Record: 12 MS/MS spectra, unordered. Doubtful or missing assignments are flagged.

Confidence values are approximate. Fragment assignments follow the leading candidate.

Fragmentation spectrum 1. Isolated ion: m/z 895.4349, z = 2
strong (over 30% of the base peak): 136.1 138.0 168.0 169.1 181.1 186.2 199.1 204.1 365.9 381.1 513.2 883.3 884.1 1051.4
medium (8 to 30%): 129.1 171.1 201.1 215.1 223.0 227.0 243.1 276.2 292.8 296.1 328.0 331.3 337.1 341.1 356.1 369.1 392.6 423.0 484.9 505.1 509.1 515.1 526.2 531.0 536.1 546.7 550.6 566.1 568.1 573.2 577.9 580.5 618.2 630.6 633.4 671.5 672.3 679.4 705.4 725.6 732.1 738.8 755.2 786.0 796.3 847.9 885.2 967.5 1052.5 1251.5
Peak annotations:
  1051.4 y11-H3PO4
  883.3 y9-H3PO4
  513.2 y5-H3PO4
  526.2 a5 or y11-H3PO4++
  243.1 b2
  671.5 y7-H3PO4
  129.1 y1-H2O
  215.1 a2
  331.3 y3
  725.6 y15-H3PO4++ or y14++
Ranking:
1. ELPTLSPAPDTGLS[Phospho]PSK | probable
Bond coverage: 2 of 16 | Order not fixed by the main ion series: E1-L2, P3-S14, P15-K17

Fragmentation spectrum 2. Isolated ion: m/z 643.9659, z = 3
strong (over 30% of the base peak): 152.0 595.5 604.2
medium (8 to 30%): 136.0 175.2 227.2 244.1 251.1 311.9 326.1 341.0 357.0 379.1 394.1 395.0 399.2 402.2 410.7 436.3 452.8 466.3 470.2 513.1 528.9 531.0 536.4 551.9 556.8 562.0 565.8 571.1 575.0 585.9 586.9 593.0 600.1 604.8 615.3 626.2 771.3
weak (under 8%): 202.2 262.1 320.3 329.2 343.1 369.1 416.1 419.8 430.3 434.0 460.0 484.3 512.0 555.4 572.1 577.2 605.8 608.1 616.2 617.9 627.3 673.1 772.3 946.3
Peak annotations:
  595.5 b11-H3PO4++
  410.7 b8-H3PO4++
  571.1 y5 or b10-H2O++
  771.3 y7
  244.1 y2-H2O
  251.1 b2
  470.2 y4
  379.1 b3
  399.2 y3
  175.2 y1
  402.2 b7++
  772.3 y7 M+1
  262.1 y2
Ranking:
1. LHQLSGS[Phospho]DQLEATAHSR | favoured
2. LHQLS[Phospho]GSDQLEATAHSR | outside chance
3. LHQLSGSDQLEAT[Phospho]AHSR | outside chance

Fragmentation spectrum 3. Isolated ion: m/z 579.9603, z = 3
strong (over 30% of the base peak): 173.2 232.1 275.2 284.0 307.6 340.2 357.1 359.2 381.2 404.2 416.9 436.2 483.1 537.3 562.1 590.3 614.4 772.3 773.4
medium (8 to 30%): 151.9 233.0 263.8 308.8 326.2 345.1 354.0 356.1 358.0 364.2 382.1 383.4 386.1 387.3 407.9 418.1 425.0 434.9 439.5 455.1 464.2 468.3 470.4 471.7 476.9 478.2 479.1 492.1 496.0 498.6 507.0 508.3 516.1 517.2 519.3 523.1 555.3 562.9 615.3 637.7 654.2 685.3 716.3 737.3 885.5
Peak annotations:
  614.4 y6
  772.3 y8
  404.2 y4
  275.2 y3
  173.2 a2
  773.4 y8 M+1
  357.1 b4-H3PO4
  307.6 y6++
  615.3 y6 M+1
  517.2 y5
  885.5 y9
  455.1 b4
  478.2 b10-H3PO4++
  685.3 y7
  555.3 b6-H3PO4
Ranking:
1. SLSS[Phospho]PTVTLSAPLEGAK | uncertain
2. S[Phospho]LSSPTVTLSAPLEGAK | uncertain
3. SLS[Phospho]SPTVTLSAPLEGAK | outside chance

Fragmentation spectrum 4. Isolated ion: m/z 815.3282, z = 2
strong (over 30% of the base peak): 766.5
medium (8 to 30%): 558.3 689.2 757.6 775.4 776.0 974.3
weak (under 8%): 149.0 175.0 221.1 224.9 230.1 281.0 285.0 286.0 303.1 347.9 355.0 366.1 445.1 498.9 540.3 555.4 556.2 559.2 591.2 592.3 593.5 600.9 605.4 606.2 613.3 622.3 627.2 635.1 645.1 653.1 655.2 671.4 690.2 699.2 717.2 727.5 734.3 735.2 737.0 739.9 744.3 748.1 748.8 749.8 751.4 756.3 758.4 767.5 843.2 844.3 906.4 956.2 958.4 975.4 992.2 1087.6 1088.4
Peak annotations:
  766.5 parent-H3PO4++
  558.3 y5
  974.3 b10-H3PO4
  689.2 b7
  540.3 y5-H2O
  286.0 y2-NH3
  958.4 y9-H3PO4
  975.4 b10-H3PO4 M+1
  556.2 b6-H2O
  559.2 y5 M+1
  445.1 b5
  756.3 y7-H3PO4
  690.2 b7 M+1
  627.2 y6-H3PO4
  303.1 y2
Ranking:
1. SSGGREDSES[Phospho]PGTQR | probable
2. SSGGREDS[Phospho]ESPGTQR | outside chance
Bond coverage: 4 of 14 | Order not fixed by the main ion series: S1-R5, E6-D7, S8-S10, P11-T13, Q14-R15

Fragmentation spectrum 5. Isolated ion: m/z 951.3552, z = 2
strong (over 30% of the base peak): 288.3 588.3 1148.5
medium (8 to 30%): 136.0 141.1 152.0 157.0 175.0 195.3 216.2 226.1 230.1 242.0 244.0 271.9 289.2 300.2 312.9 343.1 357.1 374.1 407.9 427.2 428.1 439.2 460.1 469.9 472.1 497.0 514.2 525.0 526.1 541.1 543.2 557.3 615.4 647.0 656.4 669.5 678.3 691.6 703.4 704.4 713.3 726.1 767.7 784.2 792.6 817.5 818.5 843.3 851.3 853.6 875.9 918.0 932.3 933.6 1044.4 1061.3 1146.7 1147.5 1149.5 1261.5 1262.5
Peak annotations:
  288.3 y2
  588.3 y6
  1148.5 y11
  1149.5 y11 M+1
  932.3 y9
  543.2 b6-H3PO4
  703.4 y7
  428.1 b5-H3PO4
  175.0 y1
  1061.3 y10
  726.1 a7
  460.1 y4
  1044.4 y10-NH3
  157.0 y1-H2O
  656.4 b7-H3PO4
  1261.5 y12
  514.2 y5-NH3
  704.4 y7 M+1
Ranking:
1. ADS[Phospho]DGDLSENDDGAGDLR | secure
Bond coverage: 9 of 17 | Order not fixed by the main ion series: A1-D6, N10-D11, G13-A14, G15-D16

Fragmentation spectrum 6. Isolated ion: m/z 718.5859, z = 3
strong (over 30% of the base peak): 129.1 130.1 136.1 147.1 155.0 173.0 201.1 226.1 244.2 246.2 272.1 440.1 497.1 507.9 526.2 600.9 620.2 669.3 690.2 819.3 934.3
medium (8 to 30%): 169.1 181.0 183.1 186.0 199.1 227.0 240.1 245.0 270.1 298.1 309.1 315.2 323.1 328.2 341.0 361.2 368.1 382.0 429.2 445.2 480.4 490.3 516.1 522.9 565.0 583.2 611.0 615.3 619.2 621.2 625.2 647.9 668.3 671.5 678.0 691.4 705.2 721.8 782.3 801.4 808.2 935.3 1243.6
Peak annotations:
  173.0 a2
  201.1 b2
  690.2 y6
  147.1 y1
  246.2 y2
  934.3 y8
  497.1 b5-H2O
  272.1 b3
  819.3 y7
  244.2 a3
  490.3 y4
  619.2 y5
  935.3 y8 M+1
  183.1 b2-H2O
  668.3 b12++
  361.2 y3
  691.4 y6 M+1
  368.1 b4-H2O
  625.2 b7-H2O
  615.3 y10++ or a7
Ranking:
1. EAANEAGDS[Phospho]S[Phospho]QDEAEEDVK | secure
Bond coverage: 10 of 18 | Order not fixed by the main ion series: E1-A2, N4-Q11

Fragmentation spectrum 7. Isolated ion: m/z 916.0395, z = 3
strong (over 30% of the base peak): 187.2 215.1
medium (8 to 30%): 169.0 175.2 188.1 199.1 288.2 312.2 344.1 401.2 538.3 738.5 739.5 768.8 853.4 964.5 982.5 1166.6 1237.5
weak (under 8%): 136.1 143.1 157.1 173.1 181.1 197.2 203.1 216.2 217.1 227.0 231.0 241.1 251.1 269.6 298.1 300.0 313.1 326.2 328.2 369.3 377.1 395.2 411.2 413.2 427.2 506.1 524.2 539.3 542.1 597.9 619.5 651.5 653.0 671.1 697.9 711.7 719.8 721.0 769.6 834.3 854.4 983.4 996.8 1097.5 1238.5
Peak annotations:
  187.2 a2
  215.1 b2
  738.5 y6
  401.2 y3
  175.2 y1
  538.3 y4
  1237.5 b22-H3PO4++ or y11-H3PO4
  982.5 y8
  288.2 y2
  853.4 y7
  1166.6 y10-H3PO4
  739.5 y6 M+1
  344.1 b3
  964.5 y8-H2O
  854.4 y7 M+1
  197.2 b2-H2O
  619.5 y11-H3PO4++
  539.3 y4 M+1
  651.5 y5
  157.1 y1-H2O
  427.2 y7++
  983.4 y8 M+1
  1097.5 y9
Ranking:
1. TLEPVDT[Phospho]EEDSDAS[Phospho]DEDSLHLLR | uncertain
2. TLEPVDTEEDS[Phospho]DAS[Phospho]DEDSLHLLR | uncertain

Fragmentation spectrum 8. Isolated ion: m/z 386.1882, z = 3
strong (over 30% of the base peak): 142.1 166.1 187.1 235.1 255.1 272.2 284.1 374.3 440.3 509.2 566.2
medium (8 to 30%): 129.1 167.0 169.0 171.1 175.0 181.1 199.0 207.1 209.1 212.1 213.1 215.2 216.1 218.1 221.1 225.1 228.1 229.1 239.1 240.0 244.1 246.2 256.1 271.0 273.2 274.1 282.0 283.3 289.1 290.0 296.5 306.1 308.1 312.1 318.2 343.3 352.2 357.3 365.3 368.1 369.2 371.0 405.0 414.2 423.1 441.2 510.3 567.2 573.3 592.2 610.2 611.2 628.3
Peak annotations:
  440.3 y4
  272.2 y2
  255.1 y5-H3PO4++ or y2-NH3
  187.1 a2
  374.3 y7-H3PO4++
  284.1 a3
  441.2 y4 M+1
  175.0 y1
  215.2 b2
  343.3 y3
  225.1 b4++
Ranking:
1. ITPHTS[Phospho]PAPR | uncertain
2. IT[Phospho]PHTSPAPR | outside chance
3. ITPHT[Phospho]SPAPR | outside chance

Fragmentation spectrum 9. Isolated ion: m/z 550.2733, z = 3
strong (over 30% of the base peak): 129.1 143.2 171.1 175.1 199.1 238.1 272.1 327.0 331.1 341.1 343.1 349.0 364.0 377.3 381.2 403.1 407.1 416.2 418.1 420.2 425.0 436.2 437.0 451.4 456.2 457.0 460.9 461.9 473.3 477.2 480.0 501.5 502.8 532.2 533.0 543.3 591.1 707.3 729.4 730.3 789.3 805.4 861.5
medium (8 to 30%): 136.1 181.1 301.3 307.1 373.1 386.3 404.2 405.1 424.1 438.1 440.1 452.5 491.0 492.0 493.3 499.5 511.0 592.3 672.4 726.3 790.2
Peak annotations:
  729.4 y7
  543.3 y5
  425.0 b3
  343.1 y3
  460.9 b8++
  456.2 y4
  175.1 y1
  730.3 y7 M+1
  272.1 y2
  440.1 b9-H3PO4++
  672.4 y6
  424.1 b4-H3PO4
  592.3 b5-NH3
Ranking:
1. TRS[Phospho]PSPTLGESLAPR | favoured
2. TRSPS[Phospho]PTLGESLAPR | outside chance
3. T[Phospho]RSPSPTLGESLAPR | outside chance

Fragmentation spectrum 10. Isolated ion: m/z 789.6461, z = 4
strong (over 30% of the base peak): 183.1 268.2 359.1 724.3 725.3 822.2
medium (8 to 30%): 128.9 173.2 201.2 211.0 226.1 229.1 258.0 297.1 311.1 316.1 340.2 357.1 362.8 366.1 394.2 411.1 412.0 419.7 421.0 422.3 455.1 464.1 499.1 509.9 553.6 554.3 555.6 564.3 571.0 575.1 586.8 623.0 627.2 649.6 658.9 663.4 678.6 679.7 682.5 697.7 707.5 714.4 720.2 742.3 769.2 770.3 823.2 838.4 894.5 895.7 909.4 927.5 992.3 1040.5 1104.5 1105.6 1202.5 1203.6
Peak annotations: none
Ranking: not identified

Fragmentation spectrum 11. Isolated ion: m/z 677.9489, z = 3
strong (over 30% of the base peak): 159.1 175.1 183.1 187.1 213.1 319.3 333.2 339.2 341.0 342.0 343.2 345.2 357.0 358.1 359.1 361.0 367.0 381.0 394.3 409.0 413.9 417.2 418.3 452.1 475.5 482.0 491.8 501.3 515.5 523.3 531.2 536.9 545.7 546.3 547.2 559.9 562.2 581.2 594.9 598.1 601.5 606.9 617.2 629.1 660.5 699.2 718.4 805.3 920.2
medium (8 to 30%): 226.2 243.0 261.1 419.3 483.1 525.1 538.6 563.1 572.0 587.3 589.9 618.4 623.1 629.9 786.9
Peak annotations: none
Ranking: no reliable match

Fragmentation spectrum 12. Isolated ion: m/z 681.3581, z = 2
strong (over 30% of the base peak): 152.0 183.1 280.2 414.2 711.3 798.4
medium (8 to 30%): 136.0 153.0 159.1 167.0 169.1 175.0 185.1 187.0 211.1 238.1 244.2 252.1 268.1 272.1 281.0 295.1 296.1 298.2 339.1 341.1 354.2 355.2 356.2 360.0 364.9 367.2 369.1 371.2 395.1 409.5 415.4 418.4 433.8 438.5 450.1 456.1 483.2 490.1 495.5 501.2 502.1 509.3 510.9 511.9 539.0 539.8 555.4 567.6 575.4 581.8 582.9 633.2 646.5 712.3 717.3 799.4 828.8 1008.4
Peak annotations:
  798.4 y8
  414.2 y4
  711.3 y7
  712.3 y7 M+1
  356.2 y7++
  159.1 a2
  169.1 b2-H2O
  1008.4 y10
  501.2 y5
  415.4 y4 M+1
  187.0 b2
  799.4 y8 M+1
  354.2 b3
  633.2 b6-H2O
Ranking:
1. VSS[Phospho]PLSPLSPGIK | probable
Bond coverage: 6 of 12 | Order not fixed by the main ion series: V1-S2, P4-L5, P7-L8, P10-K13

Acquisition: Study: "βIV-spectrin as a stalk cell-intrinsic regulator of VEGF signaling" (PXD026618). organism=Mus musculus. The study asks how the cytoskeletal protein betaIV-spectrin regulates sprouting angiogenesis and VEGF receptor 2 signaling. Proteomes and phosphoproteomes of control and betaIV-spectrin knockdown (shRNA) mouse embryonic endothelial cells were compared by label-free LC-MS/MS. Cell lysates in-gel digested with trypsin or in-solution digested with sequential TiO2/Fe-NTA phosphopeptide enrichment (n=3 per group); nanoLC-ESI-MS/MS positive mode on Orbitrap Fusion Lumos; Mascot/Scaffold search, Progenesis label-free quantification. The measurements were made on Orbitrap Fusion Lumos. Low-resolution MS/MS; allow 0.5 m/z on fragment masses.